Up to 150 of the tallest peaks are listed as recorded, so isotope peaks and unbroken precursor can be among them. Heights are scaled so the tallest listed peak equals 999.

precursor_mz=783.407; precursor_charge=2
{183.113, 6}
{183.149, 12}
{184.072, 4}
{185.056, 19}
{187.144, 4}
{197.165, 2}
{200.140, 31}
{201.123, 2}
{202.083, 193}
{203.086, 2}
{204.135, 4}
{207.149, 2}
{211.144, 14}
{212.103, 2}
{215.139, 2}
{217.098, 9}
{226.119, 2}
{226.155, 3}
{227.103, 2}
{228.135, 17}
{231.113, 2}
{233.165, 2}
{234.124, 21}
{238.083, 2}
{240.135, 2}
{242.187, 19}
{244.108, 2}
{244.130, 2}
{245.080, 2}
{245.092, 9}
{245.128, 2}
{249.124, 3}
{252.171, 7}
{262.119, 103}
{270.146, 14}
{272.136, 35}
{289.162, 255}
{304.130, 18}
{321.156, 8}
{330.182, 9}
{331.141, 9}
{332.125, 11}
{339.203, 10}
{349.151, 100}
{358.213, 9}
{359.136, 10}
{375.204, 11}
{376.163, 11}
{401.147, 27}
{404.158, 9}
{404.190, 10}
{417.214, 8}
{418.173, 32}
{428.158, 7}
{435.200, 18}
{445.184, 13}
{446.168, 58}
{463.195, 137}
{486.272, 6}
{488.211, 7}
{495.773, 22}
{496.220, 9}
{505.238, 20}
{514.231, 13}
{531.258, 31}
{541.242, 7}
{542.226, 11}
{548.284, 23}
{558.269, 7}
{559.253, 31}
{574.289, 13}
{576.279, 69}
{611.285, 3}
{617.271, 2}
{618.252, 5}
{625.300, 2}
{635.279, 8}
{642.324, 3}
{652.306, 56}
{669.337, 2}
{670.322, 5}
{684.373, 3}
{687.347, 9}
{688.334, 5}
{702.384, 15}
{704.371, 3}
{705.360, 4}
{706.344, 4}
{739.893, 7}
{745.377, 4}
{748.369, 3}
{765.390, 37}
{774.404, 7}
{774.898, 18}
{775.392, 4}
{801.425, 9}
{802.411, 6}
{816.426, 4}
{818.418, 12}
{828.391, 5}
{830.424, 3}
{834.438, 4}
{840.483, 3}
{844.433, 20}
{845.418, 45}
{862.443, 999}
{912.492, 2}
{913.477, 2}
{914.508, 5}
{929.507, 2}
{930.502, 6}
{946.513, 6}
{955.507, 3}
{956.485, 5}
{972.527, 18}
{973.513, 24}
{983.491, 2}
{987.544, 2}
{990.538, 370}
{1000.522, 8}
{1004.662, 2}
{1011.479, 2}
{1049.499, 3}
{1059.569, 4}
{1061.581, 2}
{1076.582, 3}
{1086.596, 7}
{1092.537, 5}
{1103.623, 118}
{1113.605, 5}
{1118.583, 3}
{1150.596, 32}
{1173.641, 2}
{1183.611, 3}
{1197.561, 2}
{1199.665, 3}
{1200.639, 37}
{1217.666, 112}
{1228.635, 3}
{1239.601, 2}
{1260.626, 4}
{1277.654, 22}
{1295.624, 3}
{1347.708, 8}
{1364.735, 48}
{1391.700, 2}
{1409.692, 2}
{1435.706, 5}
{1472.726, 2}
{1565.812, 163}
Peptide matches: {"GNFRTKPFENVEK": 0.90}
Calculated mass: 1564.7998 Da
Backbone bonds with an ion: 3 of 12
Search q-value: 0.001
Observed mass: 1564.799 Da
Fragment assignments: 495.77 is y(8)++, 765.39 is y(6)+, 774.90 is precursor-NH3++, 844.43 is y(7)-H2O+, 845.42 is y(7)-NH3+, 862.44 is y(7)+, 930.50 is b(8)-H2O+, 972.53 is y(8)-H2O+, 973.51 is y(8)-NH3+, 990.54 is y(8)+

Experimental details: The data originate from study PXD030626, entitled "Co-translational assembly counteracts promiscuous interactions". The analysed material came from Saccharomyces cerevisiae. Strep-Tactin affinity pull-down eluates reduced (TCEP), alkylated (IAA), S-trap tryptic digestion, OASIS desalting; nano-LC C18 (50 cm) 90 min gradient, data-dependent HCD on Orbitrap Fusion Lumos. The sample: material: affinity pull-down eluate. Proteins were cut into peptides with trypsin. Instrument for these spectra: Orbitrap Fusion Lumos. Multiply charged fragments may be listed at their singly charged m/z, since the data were charge-deconvoluted.